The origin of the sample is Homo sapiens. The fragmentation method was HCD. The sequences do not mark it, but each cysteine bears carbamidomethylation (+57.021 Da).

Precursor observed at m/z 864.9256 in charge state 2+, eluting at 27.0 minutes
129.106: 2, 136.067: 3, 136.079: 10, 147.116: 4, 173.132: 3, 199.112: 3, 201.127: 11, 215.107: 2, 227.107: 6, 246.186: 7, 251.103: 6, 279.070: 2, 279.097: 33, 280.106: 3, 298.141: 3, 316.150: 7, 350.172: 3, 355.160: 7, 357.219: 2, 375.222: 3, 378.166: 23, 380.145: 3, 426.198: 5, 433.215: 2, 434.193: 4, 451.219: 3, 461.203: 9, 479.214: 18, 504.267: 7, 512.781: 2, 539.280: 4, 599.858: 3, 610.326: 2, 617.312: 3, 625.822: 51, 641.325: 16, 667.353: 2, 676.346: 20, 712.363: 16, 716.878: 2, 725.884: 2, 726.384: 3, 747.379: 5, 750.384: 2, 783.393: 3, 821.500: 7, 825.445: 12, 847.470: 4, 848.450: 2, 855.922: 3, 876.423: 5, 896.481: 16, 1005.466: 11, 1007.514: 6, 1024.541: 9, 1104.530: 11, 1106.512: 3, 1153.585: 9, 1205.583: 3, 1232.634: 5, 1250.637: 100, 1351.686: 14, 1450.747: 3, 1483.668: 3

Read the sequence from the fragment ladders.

A neutral mass of 1727.837 Da follows from the precursor at m/z 864.9256 with charge 2+.

y ladder (C-terminus first), start = water + proton (19.018):
y? 375.222: +356.204 = a gap (residues unknown)
y? 504.267: +129.045 = E
y? 641.325: +137.058 = H
y? 712.363: +71.038 = A
y? 825.445: +113.082 = L/I
y? 896.481: +71.036 = A
y? 1024.541: +128.060 = Q
y? 1153.585: +129.044 = E
y? 1250.637: +97.052 = P
y? 1351.686: +101.049 = T
y? 1450.747: +99.061 = V
End of the y ladder to MH+: 278.10 = a gap that fits D + Y, or F + M (order open)

We read the b series from the N-terminus, starting from a proton (1.007):
b2 279.097: +278.090 = a gap that fits D + Y, or F + M, or M + M(+15.99) (order open)
b3 378.166: +99.069 = V
b4 479.214: +101.048 = T
b? 1483.668: +1004.454 = a gap (residues unknown)
Beyond the last b ion, up to the whole peptide (MH+, less water): 227.17 = a gap that fits K + V (order open)

Given the precursor mass, the b ion at 1483.668 and the y ion at 375.222 break bonds that are 129.04 apart: E

Combined: [278.090]VTPEQALAHEE[227.17]. These steps give only the mass of each gap. Leu and Ile weigh the same, so both are written L.

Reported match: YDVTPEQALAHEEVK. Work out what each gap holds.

YD accounts for the 278.090 gap (calc. 278.090).
VK accounts for the 227.17 gap (calc. 227.163).
The peptide's calculated mass is 1727.837 Da.

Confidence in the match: very high
Peaks accounted for:
mz,ion
251.103,a(2)
279.097,b(2)
298.141,internal DVT-H2O
316.150,internal DVT
350.172,a(3)
355.160,internal PEQ
375.222,y(3)
378.166,b(3)
426.198,internal PEQA
451.219,a(4)
461.203,b(4)-H2O
479.214,b(4)
504.267,y(4)
539.280,internal PEQAL
617.312,y(11)-NH3^2+
625.822,y(11)^2+
641.325,y(5)
676.346,y(12)^2+
712.363,y(6)
716.878,y(13)-H2O^2+
725.884,y(13)^2+
726.384,y(13)^2+ 13C
783.393,y(14)^2+
825.445,y(7)
855.922,p-H2O^2+
896.481,y(8)
1007.514,y(9)-NH3
1024.541,y(9)
1153.585,y(10)
1232.634,y(11)-H2O
1250.637,y(11)
1351.686,y(12)
1450.747,y(13)
1483.668,b(13)